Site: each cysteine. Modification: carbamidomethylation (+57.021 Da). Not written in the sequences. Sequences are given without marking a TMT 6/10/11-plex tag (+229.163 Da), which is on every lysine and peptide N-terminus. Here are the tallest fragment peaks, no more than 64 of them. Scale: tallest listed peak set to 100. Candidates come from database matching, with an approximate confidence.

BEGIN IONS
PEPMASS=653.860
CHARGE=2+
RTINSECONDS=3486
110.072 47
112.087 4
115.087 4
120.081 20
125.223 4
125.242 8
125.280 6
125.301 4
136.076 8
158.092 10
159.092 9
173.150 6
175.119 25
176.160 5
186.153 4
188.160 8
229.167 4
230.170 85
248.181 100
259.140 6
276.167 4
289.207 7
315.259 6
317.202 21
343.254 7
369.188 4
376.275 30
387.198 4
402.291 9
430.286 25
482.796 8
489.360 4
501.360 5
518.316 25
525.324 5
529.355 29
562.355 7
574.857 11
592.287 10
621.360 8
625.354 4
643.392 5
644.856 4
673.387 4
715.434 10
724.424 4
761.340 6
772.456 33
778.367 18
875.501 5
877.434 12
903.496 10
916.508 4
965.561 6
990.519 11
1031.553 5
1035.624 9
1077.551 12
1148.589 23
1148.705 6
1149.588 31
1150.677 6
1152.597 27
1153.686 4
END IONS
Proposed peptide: SLVWGMQTR [low, 60%]; or SIVWGMQTR [low, 40%]
Annotated peaks under the best match:
175.119  y1+
276.167  y2+
592.287  y5+
778.367  y6+
877.434  y7+
990.519  y8+
317.202  b1+
430.286  b2+
529.355  b3+
715.434  b4+
772.456  b5+
903.496  b6+
1031.553  b7+
158.092  y1-NH3+
259.140  y2-NH3+
387.198  y3-NH3+
761.340  y6-NH3+
289.207  a1+
402.291  a2+
501.360  a3+
875.501  a6+
644.856  prec-H2O++
112.087  immonium R-NH3
159.092  immonium W
230.170  whole tag

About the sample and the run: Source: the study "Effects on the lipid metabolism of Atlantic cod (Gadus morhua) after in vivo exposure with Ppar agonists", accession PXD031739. The sample was taken from Gadus morhua. Recorded for this sample: material: liver. Cleavage enzyme: trypsin. Instrument and fragmentation method: Q Exactive, HCD.